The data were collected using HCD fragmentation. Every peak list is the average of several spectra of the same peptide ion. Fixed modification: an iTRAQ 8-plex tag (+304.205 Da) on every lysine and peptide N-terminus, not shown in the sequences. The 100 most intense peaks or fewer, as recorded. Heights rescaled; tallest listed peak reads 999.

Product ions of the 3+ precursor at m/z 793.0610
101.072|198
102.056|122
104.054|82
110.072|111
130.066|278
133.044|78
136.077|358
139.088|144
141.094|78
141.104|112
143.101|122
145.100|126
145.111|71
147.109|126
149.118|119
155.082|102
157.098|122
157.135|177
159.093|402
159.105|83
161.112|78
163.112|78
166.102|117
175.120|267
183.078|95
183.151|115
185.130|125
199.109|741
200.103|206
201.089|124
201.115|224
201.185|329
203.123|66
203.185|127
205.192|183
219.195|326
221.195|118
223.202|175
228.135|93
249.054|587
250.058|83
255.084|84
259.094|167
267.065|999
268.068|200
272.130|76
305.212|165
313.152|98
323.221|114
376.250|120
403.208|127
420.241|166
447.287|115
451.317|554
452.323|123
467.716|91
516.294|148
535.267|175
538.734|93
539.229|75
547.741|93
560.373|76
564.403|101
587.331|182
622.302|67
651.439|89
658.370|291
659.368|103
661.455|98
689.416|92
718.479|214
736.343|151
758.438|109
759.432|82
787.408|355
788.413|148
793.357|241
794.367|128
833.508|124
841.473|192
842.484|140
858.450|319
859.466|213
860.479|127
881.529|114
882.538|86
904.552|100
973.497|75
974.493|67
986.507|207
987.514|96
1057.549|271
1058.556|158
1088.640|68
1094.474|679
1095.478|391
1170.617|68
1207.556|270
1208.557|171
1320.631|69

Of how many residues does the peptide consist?
A total of 19 residues.

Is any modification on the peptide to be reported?
No, none to report.

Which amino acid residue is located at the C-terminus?
Arginine, written R.

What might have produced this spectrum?
DDSNGWDLLAQAEAALNNR (0.99)

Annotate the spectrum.
101.072  Imm-Q
102.056  Imm-E
159.093  Imm-W
175.120  y1
272.130  y2-NH3
305.212  cleaved tag
403.208  y3
420.241  b1
516.294  y4
535.267  b2
587.331  y5
622.302  b3
658.370  y6
659.368  y6 isotope
736.343  b4
787.408  y7
788.413  y7 isotope
858.450  y8
859.466  y8 isotope
860.479  y8 2nd isotope
986.507  y9
987.514  y9 isotope
1057.549  y10
1058.556  y10 isotope
1094.474  b7
1095.478  b7 isotope
1170.617  y11
1207.556  b8
1208.557  b8 isotope
1320.631  b9

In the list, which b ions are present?
b1, b2, b3, b4, b7, b8 and b9.